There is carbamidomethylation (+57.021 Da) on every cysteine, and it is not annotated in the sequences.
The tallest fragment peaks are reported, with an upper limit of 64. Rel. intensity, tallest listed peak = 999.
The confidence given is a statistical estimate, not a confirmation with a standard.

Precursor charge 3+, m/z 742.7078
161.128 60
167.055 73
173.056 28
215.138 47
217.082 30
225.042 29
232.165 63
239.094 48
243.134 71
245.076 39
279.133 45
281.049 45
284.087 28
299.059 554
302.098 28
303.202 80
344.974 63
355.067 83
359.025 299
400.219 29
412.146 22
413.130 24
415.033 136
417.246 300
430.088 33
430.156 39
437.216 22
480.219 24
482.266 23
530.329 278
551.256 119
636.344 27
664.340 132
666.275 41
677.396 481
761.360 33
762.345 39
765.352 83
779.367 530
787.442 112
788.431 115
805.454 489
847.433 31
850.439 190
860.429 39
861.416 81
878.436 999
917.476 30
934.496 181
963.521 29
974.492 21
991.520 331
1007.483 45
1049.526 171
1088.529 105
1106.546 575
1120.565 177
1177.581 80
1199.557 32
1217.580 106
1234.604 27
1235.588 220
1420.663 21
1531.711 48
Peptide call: SVKNSSFADIQN[Deamidated]SSIKGWEK, 0.25; or something else, 0.75
Observed mass: 2225.102 Da
Fragment ions: 917.476 [y8-NH3] | 934.496 [y8] | 1049.526 [b10] | 1177.581 [b11]

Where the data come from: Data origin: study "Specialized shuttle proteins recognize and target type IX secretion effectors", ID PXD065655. Species of origin: Flavobacterium johnsoniae. Sample conditions: strain: CJ1827 (streptomycin-resistant derivative of ATCC 17061); material: cell lysate; medium: Casitone Yeast Extract (CYE); extract: anti-GFP co-immunoprecipitation after DSSO cross-linking. The protein sample was treated with trypsin for digestion. Mass spectrometer used: Q Exactive Plus. Note that fragments of known charge are reported as if singly charged.